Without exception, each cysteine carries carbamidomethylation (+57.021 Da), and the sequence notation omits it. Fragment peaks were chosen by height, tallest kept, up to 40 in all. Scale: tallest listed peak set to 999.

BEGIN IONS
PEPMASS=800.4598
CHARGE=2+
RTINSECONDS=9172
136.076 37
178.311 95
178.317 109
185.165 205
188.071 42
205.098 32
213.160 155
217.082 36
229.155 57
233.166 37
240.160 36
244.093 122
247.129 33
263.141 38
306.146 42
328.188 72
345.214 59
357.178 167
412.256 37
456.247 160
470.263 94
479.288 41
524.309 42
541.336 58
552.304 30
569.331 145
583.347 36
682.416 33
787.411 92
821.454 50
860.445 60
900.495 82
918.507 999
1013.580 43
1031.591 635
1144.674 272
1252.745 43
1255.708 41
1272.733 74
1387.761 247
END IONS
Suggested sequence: VLDQILPRLGFTDL
Probability correct: 99%
Chemical formula: C74H122N18O21
Intensity explained: 83%
Backbone bonds with an ion: 8 of 13
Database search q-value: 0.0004
Source protein: Kallistatin (SERPINA4, P29622)
Species: Homo sapiens
Observed mass: 1598.905 Da
Fragment ions:
y2 247.13
y7 821.45
y8 918.51
y9 1031.59
y10 1144.67
y11 1272.73
y12 1387.76
b2 213.16
b3 328.19
b4 456.25
b5 569.33
b6 682.42
b11 1252.75
y8-H2O 900.50
y9-H2O 1013.58
y11-NH3 1255.71
b5-NH3 552.30
a2 185.17
a5 541.34
int GF 205.10
int TD 217.08
int DQ 244.09
int GFT 306.15
int LDQ 357.18
int LDQI 470.26

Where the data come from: The sample comes from Homo sapiens. The sample: method: Orbitrap Fusion Lumos, chymotrypsin digest, EThcD. Digestion: chymotrypsin. Ion dissociation was performed by HCD.